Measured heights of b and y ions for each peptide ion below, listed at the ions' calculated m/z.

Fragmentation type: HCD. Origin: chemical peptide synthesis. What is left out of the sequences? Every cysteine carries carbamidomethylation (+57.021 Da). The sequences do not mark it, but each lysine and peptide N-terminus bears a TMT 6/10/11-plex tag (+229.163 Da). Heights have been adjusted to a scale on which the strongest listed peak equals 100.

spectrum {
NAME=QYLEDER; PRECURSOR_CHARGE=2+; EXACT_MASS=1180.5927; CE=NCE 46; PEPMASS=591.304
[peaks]
175.1190/68 <y1>
304.1616/100 <y2>
358.2288/52 <b1>
419.1885/7 <y3>
521.2921/36 <b2>
548.2311/2 <y4>
634.3762/11 <b3>
661.3151/3 <y5>
763.4188/6 <b4>
824.3785/4 <y6>
878.4457/7 <b5>
}

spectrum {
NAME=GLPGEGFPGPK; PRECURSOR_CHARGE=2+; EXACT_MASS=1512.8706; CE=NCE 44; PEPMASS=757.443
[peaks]
287.1917/93 <b1>
376.2757/9 <y1>
400.2757/61 <b2>
473.3285/41 <y2>
497.3285/1 <b3>
530.3500/22 <y3>
554.3500/7 <b4>
627.4027/100 <y4>
683.3926/13 <b5>
740.4140/20 <b6>
774.4711/5 <y5>
831.4926/7 <y6>
887.4824/11 <b7>
960.5352/2 <y7>
1017.5566/2 <y8>
1041.5566/2 <b9>
1114.6094/9 <y9>
}

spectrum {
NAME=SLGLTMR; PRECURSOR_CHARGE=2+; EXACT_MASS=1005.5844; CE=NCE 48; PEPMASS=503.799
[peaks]
175.1190/66 <y1>
306.1594/9 <y2>
317.2022/34 <b1>
407.2071/3 <y3>
430.2863/23 <b2>
487.3078/100 <b3>
520.2912/3 <y4>
577.3126/9 <y5>
600.3918/36 <b4>
690.3967/5 <y6>
701.4395/9 <b5>
}

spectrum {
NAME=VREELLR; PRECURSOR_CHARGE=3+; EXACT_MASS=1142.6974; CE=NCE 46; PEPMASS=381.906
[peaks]
175.1190/100 <y1>
243.1735/15 <b2(2+)>
288.2030/25 <y2>
307.6948/12 <b3(2+)>
329.2386/26 <b1>
372.2161/19 <b4(2+)>
401.2871/16 <y3>
408.2403/1 <y6(2+)>
530.3297/10 <y4>
614.3823/1 <b3>
659.3723/9 <y5>
743.4249/2 <b4>
}

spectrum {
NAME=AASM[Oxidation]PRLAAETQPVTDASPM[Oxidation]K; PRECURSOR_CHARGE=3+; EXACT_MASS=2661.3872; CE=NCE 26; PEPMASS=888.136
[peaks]
620.3639/67 <y3>
736.8901/67 <b12(2+)>
778.4330/33 <y5>
834.9507/33 <b14(2+)>
942.9880/100 <b16(2+)>
1022.0225/67 <b18(2+)>
}

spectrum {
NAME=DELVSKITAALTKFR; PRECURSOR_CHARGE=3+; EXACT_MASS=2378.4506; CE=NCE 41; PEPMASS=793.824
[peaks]
175.1190/96 <y1>
322.1874/12 <y2>
345.1971/71 <b1>
474.2397/100 <b2>
565.8447/57 <b6(2+)>
587.3238/74 <b3>
622.3867/28 <b7(2+)>
672.9106/27 <b8(2+)>
679.4453/12 <y3>
686.3922/55 <b4>
708.4291/19 <b9(2+)>
743.9477/21 <b10(2+)>
780.4929/17 <y4>
800.4897/10 <b11(2+)>
804.0240/12 <y10(2+)>
847.5401/22 <y11(2+)>
893.5770/15 <y5>
897.0743/16 <y12(2+)>
953.6163/21 <y13(2+)>
964.6141/24 <y6>
1018.1376/19 <y14(2+)>
1035.6512/30 <y7>
1136.6989/53 <y8>
1249.7830/18 <y9>
}

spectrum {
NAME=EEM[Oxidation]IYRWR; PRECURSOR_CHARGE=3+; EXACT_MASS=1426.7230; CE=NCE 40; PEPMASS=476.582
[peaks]
175.1190/53 <y1>
259.1533/3 <y3(2+)>
340.6850/6 <y4(2+)>
359.2128/42 <b1>
361.1983/29 <y2>
397.2270/9 <y5(2+)>
488.2554/100 <b2>
517.2994/3 <y3>
635.2908/8 <b3>
680.3627/5 <y4>
748.3749/2 <b4>
793.4468/2 <y5>
}

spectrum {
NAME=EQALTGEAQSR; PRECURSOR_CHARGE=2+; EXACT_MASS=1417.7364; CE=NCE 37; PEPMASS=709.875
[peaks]
175.1190/67 <y1>
262.1510/16 <y2>
359.2128/100 <b1>
390.2096/9 <y3>
461.2467/93 <y4>
487.2714/73 <b2>
558.3085/85 <b3>
590.2892/6 <y5>
647.3107/32 <y6>
671.3926/80 <b4>
748.3584/47 <y7>
772.4402/44 <b5>
829.4617/33 <b6>
861.4424/37 <y8>
932.4796/44 <y9>
958.5043/67 <b7>
1029.5414/32 <b8>
1060.5382/54 <y10>
1157.6000/13 <b9>
1244.6320/17 <b10>
}

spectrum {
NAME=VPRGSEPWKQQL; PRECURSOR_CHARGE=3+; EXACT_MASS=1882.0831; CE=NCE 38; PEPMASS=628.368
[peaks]
132.1019/4 <y1>
260.1605/4 <y2>
291.6999/18 <b3(2+)>
320.2106/5 <b4(2+)>
329.2386/58 <b1>
363.7266/11 <b5(2+)>
388.2191/3 <y3>
428.2479/100 <b6(2+)>
476.7743/8 <b7(2+)>
514.8082/16 <y6(2+)>
569.8140/7 <b8(2+)>
579.3295/2 <y7(2+)>
745.4769/13 <y4>
748.4429/6 <b9(2+)>
777.9331/20 <y11(2+)>
812.4722/5 <b10(2+)>
855.4886/18 <b6>
931.5563/4 <y5>
1028.6090/26 <y6>
1138.6206/4 <b8>
1157.6516/1 <y7>
1301.7051/2 <y9>
}

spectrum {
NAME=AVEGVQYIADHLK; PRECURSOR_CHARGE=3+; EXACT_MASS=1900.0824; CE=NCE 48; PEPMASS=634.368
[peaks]
301.2073/55 <b1>
313.7130/11 <y3(2+)>
371.2265/2 <y4(2+)>
376.2757/87 <y1>
400.2757/38 <b2>
406.7450/1 <y5(2+)>
489.3598/48 <y2>
529.3184/33 <b3>
586.3398/100 <b4>
626.4187/16 <y3>
685.4082/42 <b5>
741.4457/4 <y4>
812.4828/6 <y5>
813.4668/34 <b6>
925.5668/1 <y6>
976.5301/5 <b7>
}